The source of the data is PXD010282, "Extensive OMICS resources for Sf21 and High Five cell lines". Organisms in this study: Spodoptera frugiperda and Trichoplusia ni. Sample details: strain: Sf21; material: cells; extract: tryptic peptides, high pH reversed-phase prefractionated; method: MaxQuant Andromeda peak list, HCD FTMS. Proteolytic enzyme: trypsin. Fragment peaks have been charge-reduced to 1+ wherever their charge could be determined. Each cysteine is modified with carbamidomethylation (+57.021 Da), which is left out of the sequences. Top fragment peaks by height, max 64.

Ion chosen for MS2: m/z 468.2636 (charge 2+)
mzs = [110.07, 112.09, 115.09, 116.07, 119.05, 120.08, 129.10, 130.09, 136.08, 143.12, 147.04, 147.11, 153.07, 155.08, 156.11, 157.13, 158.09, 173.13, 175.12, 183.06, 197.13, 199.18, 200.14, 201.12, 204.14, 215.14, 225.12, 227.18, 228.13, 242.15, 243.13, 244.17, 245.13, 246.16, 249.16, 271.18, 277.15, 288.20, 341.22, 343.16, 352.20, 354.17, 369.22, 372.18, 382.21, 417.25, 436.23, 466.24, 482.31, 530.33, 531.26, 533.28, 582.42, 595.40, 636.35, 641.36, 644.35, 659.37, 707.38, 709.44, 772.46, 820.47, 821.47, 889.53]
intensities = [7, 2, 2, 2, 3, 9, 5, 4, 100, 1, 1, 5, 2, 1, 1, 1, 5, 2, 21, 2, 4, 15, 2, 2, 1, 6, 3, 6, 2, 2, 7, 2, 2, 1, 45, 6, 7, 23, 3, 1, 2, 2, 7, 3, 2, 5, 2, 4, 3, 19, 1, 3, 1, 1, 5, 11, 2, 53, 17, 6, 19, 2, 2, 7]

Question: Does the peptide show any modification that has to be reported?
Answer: No, nothing to report.

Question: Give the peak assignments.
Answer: y1 (175.12), y2 (288.20), y3 (417.25), y4 (530.33), y5 (659.37), y6 (772.46), b2 (277.15), y1-NH3 (158.09), y2-NH3 (271.18), y5-H2O (641.36), a2 (249.16), int. LE-CO (215.14), int. LE-H2O (225.12), int. LE (243.13), int. ELE-H2O (354.17), int. ELE (372.18), immonium R-NH3 (112.09), immonium Y (136.08)

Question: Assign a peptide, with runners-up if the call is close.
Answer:
1) YLELELR [99%]

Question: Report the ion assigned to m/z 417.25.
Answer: What appears at m/z 417.25 is y3, namely the last 3 residues (ELR), charge 1+.

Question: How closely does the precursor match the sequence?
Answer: Using the theoretical m/z of 468.2635, one obtains an error of +0.3 ppm.

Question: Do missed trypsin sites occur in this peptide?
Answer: There are none.